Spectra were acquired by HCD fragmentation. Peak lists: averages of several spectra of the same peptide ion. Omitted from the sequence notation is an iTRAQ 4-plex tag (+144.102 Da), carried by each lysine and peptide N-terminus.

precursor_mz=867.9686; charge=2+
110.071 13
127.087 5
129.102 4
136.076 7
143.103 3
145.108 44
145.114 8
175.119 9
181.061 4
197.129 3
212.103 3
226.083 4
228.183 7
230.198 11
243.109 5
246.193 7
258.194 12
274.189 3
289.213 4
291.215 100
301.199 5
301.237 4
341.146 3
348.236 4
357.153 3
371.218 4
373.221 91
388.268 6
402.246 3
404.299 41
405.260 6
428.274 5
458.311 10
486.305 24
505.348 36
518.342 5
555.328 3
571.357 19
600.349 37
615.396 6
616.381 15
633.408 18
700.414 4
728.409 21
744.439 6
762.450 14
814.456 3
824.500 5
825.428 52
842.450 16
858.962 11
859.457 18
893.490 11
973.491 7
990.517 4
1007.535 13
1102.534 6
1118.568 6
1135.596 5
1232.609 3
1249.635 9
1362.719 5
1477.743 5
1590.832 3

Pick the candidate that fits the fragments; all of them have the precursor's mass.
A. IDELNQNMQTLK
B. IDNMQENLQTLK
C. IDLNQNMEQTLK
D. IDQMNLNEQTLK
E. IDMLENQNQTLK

Choice C (IDLNQNMEQTLK). Matched b and y ions: 9 for A, 9 for B, 19 for C, 12 for D and 10 for E.

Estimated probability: 0.99
Explained peaks: [(145.108, "whole tag"), (230.198, "a1"), (243.109, "int. NQ"), (258.194, "b1"), (274.189, "y1-NH3"), (291.215, "y1"), (357.153, "int. NQN"), (373.221, "b2"), (404.299, "y2"), (458.311, "a3"), (486.305, "b3"), (505.348, "y3"), (600.349, "b4"), (615.396, "y4-H2O"), (616.381, "y4-NH3"), (633.408, "y4"), (700.414, "a5"), (728.409, "b5"), (744.439, "y5-H2O"), (762.450, "y5"), (814.456, "a6"), (825.428, "b6-NH3"), (842.450, "b6"), (858.962, "p-H2O 2+"), (859.457, "p-NH3 2+"), (893.490, "y6"), (973.491, "b7"), (1007.535, "y7"), (1102.534, "b8"), (1118.568, "y8-NH3"), (1135.596, "y8"), (1232.609, "y9-NH3"), (1249.635, "y9"), (1362.719, "y10"), (1477.743, "y11")]